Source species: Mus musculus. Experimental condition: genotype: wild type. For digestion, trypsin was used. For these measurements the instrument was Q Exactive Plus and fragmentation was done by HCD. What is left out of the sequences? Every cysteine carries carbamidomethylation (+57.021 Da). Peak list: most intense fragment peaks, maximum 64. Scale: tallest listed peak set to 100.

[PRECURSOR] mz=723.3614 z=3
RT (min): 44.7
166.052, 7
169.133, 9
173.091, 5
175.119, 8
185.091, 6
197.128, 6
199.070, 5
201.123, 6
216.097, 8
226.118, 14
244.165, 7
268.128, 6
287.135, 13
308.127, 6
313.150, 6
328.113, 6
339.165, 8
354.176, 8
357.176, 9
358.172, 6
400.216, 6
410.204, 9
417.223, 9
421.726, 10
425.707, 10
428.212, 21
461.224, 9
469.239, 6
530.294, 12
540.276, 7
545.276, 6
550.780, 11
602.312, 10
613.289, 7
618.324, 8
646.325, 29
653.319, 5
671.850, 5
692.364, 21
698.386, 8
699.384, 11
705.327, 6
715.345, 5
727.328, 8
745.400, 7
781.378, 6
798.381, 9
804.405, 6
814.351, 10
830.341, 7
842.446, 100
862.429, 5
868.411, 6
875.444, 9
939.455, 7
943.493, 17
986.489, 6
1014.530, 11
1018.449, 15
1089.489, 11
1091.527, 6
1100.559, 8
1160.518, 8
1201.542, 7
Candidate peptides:
1) SPTAAPQQSASQATPVTQGQGR (very strong)
PTMs: none; Calculated monoisotopic mass: 2167.0618 Da; Precursor mass error: +0.3 ppm; Explained intensity: 56%; Bond coverage: 15 of 21; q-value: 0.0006; From protein: Synapsin-1 (Syn1, O88935); Position in protein: 510-531; Species: Mus musculus; Specificity: one end was not made by the enzyme; Order not shown by the fragments: S1-P2, T3-A4, P6-Q7, S11-Q12, G19-G21
Labelled peaks:
169.13  internal PV-CO
173.09  internal TA
175.12  y1+
185.09  b2+
197.13  internal PV
201.12  internal VT
216.10  internal QS
226.12  internal PQ
268.13  b3-H2O+
287.14  internal QSA
339.17  b4-H2O+
354.18  internal PQQ
357.18  b4+
358.17  internal ASQA
400.22  a5+
410.20  b5-H2O+
417.22  y4+
421.73  y8++
428.21  b5+
545.28  y5+
646.33  y6+
653.32  b7+
745.40  y7+
781.38  b8+
842.45  y8+
862.43  y17-NH3++
868.41  b9+
939.46  b10+
943.49  y9+
1014.53  y10+